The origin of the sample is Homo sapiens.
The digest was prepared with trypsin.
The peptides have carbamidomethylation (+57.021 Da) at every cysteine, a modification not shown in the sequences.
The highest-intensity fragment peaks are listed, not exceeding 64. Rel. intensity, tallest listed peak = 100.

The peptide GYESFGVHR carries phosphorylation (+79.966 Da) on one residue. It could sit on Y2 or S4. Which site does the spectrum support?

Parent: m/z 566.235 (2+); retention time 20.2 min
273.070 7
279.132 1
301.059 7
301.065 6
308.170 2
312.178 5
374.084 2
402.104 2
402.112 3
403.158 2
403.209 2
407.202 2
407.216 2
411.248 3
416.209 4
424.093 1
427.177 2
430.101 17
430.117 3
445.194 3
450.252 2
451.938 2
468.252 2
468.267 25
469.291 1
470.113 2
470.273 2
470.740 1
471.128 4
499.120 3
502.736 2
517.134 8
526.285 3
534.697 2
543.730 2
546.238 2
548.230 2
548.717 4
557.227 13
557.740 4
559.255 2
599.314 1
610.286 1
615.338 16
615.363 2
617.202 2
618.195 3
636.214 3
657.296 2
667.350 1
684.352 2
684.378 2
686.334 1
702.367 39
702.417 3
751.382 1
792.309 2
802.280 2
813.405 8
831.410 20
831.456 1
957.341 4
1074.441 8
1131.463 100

Y2 accounts for b3 at 430.101, y6 at 702.367 and y7 at 831.410, which S4 cannot do. Answer: Y2 (GY(ph)ESFGVHR).

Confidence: firm
Marked peaks: y2 312.178; y3 411.248; y4 468.267; y5 615.338; y5++ 308.170; y6 702.367; y7 831.410; y7++ 416.209; y8 1074.441; b2 301.059; b3 430.101; b4 517.134; b8 957.341; y6-H2O 684.352; y7-H2O 813.405; y7-H2O++ 407.202; b4-H2O 499.120; b7-H2O 802.280; a3 402.104; parent-H2O++ 557.227; parent 1131.463